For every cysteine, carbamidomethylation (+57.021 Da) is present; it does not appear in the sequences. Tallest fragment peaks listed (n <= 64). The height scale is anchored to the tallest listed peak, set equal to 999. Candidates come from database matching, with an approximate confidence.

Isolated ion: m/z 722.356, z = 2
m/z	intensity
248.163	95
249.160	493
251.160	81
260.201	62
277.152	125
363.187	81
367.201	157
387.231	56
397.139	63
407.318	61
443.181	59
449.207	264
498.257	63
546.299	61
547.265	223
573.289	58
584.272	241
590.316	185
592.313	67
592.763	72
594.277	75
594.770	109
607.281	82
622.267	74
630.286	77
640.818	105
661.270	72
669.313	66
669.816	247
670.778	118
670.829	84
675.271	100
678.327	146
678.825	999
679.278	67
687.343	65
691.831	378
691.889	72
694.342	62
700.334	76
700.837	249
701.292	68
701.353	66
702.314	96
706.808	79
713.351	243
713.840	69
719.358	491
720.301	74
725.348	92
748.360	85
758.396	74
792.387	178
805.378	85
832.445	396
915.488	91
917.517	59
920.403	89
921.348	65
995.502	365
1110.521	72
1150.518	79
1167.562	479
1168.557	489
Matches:
1. YLGDYIENLDTK, firm, 99%
PTMs: none
Theoretical neutral mass: 1442.6929 Da
Neutral mass: 1442.697 Da
What each peak is: y2 (248.163) | a2 (249.160) | b2 (277.152) | y3 (363.187) | b4 (449.207) | y8^2+ (498.257) | y9-17^2+ (547.265) | y5-17 (573.289) | y10^2+ (584.272) | y5 (590.316) | y11^2+ (640.818) | y6-18 (701.353) | p-18^2+ (713.351) | p-17^2+ (713.840) | y6 (719.358) | b6 (725.348) | y7 (832.445) | y8 (995.502) | y9 (1110.521) | y10-17 (1150.518) | y10 (1167.562) | y10 M+1 (1168.557)

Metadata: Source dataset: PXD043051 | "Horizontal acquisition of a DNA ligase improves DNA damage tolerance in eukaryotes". Taxonomy: Adineta vaga. Conditions of this sample: material: whole animal soluble protein extract. The proteins had been digested by trypsin. Data acquired on timsTOF Pro.